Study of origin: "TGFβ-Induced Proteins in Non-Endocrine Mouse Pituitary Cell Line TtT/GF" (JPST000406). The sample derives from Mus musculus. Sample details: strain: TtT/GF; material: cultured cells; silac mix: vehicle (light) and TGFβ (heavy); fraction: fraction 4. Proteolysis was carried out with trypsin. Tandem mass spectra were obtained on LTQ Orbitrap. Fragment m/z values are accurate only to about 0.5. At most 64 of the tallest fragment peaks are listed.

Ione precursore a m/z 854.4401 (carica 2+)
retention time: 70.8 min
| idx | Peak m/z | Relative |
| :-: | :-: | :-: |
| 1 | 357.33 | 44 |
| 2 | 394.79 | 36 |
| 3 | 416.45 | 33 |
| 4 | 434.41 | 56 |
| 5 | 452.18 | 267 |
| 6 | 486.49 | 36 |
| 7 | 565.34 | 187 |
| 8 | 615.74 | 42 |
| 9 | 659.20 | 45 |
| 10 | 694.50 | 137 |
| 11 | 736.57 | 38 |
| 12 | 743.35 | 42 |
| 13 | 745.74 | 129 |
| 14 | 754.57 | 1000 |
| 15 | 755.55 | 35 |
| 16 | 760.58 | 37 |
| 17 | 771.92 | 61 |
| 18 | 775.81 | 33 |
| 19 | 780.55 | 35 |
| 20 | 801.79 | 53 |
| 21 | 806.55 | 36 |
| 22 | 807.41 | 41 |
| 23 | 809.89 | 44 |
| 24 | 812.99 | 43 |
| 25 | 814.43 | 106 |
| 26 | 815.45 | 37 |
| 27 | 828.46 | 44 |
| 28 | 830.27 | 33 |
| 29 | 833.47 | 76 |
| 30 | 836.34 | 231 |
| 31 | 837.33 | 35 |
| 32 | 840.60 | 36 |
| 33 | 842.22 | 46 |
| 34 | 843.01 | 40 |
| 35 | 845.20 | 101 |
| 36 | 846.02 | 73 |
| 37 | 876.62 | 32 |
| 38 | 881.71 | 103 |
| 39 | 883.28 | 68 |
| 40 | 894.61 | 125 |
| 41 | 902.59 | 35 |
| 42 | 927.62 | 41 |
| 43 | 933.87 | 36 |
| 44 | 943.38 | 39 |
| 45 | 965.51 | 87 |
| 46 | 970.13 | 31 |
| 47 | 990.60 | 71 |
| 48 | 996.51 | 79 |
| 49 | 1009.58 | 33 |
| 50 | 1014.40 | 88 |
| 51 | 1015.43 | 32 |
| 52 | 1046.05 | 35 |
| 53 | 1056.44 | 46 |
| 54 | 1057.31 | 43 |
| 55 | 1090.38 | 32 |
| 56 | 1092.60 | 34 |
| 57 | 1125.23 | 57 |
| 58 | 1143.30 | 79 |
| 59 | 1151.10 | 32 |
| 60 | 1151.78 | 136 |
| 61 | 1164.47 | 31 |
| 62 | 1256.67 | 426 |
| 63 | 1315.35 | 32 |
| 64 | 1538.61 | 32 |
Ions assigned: y4 = 452.18 | y5 +L = 565.34 | y6 +E = 694.50 | y7 +L = 807.41 | y8 +S = 894.61 | y9 +A = 965.51 | y10 +W = 1151.78 | y13^2+ +PMQ = 754.57 | b6 = 743.35 | b7 +A = 814.43 | b9 +SL = 1014.40 | b11 +EL = 1256.67 | y4-H2O = 434.41 | y8-H2O = 876.62 | y13-H2O^2+ = 745.74 | b8-H2O = 883.28 | b9-H2O = 996.51 | b14-NH3 = 1538.61 | precursor-H2O^2+ = 845.20 | b7 M+1 = 815.45 | b9 M+1 = 1015.43
Sequences that fit:
1. AEPMQWASLELPTTK[Label:13C(6)], probability 0.99
Elemental formula: C70[13C]6H120N18O24S
Theoretical neutral mass: 1706.8645 Da
Cleavages seen: 8 of 14
Organism: Mus musculus
Measured neutral mass: 1706.866 Da
Residues the ladder does not order: A1-E2, P3-Q5, P12-K15